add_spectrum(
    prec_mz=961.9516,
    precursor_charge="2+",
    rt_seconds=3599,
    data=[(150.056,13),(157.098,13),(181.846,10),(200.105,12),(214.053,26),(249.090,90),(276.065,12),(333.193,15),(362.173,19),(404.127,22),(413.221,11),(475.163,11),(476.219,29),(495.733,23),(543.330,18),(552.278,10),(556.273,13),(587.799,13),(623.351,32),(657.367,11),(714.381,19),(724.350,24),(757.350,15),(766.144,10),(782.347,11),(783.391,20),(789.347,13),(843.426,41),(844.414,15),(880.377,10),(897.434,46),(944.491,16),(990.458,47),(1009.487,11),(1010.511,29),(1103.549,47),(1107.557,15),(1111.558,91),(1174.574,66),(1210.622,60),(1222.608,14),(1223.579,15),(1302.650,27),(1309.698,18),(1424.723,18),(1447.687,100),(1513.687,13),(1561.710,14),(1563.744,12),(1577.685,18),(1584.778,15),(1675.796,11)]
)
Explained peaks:
249.090	b2+
333.193	y2+
362.173	b3+
476.219	b4+
543.330	y4+
657.367	y5+
724.350	y12++
843.426	y7+
944.491	y8+
1107.557	y9+
1447.687	y12+
1561.710	y13+
Peptide call: TM[Oxidation]INPQDYTGENPLWK
Certainty: 0.99
Modifications: oxidation on M2
Matched intensity: 31%
Bond coverage: 9 of 15
From protein: DNA, SC038 (AO090038000337, Q2U2S6)
Residues: 356-371
Species: Aspergillus oryzae
Measured neutral mass: 1921.889 Da
Residues whose order the peaks leave open: T1-M2, P5-D7, G10-E11, P13-L14, W15-K16

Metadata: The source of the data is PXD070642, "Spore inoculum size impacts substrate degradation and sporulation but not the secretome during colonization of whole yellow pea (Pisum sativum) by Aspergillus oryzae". Species listed for the study: Lathyrus oleraceus and Aspergillus oryzae RIB40. The sample: material: aqueous extract of colonized pea; time: 7 days; medium: whole yellow pea (solid-state fermentation). enzyme=trypsin. The experiment used Orbitrap Exploris 480 as its mass spectrometer.